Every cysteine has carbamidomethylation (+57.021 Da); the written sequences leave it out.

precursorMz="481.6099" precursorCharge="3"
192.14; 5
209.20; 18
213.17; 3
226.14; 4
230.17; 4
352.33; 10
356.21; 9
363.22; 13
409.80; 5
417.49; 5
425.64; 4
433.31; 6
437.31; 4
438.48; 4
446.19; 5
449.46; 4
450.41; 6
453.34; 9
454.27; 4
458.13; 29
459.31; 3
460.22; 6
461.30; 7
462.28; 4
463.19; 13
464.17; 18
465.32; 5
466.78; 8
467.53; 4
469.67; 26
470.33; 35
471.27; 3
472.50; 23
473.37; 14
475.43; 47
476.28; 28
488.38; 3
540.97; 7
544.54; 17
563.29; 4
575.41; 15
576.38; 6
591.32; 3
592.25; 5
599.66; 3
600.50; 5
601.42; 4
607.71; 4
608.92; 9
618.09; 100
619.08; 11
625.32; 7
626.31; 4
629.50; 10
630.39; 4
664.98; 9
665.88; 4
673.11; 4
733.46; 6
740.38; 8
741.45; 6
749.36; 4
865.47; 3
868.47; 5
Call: AHFLGVDKVITSR [99%]
Theoretical neutral mass: 1441.8041 Da; Error: +2.6 ppm; Matched intensity: 51%; Cleavages seen: 9 of 12; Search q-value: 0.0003; Specificity: one end was not made by the enzyme; Order taken from the database: L4-V6, S12-R13
Identified fragments: y3 +TSR (363.22), y4 +I (476.28), y5 +V (575.41), y6^2 +K (352.33), y7^2 +D (409.80), y10^2 +LGV (544.54), y11^2 +F (618.09), y12^3 +H (458.13), b2 +AH (209.20), b3 +F (356.21), b6 +LGV (625.32), b7 +D (740.38), b8 +K (868.47), b10^2 +VI (540.97), b11^2 +T (591.32), y11-H2O^2 (608.92), b9-H2O^2 (475.43), y5 13C (576.38)

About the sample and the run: Which instrument and fragmentation? Orbitrap Fusion ETD and CID. Fragment tolerance: 0.5 m/z. Material: synthetic peptides.